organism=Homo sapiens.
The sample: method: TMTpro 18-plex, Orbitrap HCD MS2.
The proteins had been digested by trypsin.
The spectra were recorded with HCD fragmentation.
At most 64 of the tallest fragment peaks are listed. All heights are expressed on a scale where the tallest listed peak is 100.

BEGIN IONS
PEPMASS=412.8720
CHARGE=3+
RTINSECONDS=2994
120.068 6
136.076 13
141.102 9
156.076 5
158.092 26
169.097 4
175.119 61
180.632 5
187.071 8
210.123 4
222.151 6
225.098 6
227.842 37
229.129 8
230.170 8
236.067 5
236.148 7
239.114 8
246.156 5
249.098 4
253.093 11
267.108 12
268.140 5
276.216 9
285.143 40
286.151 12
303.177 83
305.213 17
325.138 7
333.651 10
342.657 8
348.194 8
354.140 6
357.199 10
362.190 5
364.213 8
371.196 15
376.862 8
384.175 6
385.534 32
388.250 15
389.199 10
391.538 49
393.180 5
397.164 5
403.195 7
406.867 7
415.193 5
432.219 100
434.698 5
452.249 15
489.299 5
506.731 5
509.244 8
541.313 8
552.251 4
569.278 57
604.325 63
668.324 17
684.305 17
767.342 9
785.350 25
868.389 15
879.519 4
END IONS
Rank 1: [TMTpro]-M[Oxidation]TDHEGAR (confidence 99%)
Modifications: a TMTpro tag on the N-terminus and oxidation on M1 | Intensity explained: 71% | Protein match: Striatin-3 (STRN3, Q13033) | Protein positions: 403-410 | Organism: Homo sapiens
Labelled peaks: y1 (175.12), y2 (246.16), y3 (303.18), y4 (432.22), y5 (569.28), y5 2+ (285.14), y6 (684.31), y6 2+ (342.66), y7 (785.35), y7 2+ (393.18), b1 (452.25), b3 (668.32), b4 2+ (403.20), y1-NH3 (158.09), y2-NH3 (229.13), y3-NH3 (286.15), y4-NH3 (415.19), y5-NH3 (552.25), y6-H2O 2+ (333.65), y7-H2O (767.34), y7-H2O 2+ (384.18), b2-CH4SO (489.30), b3-CH4SO (604.33), precursor-CH4SO 3+ (391.54), precursor-H2O 3+ (406.87), internal-EG (187.07), internal-DH-CO (225.10), internal-HE-CO (239.11), internal-HE-H2O (249.10), internal-DH (253.09), internal-HE (267.11), internal-TDH (354.14), whole tag (305.21)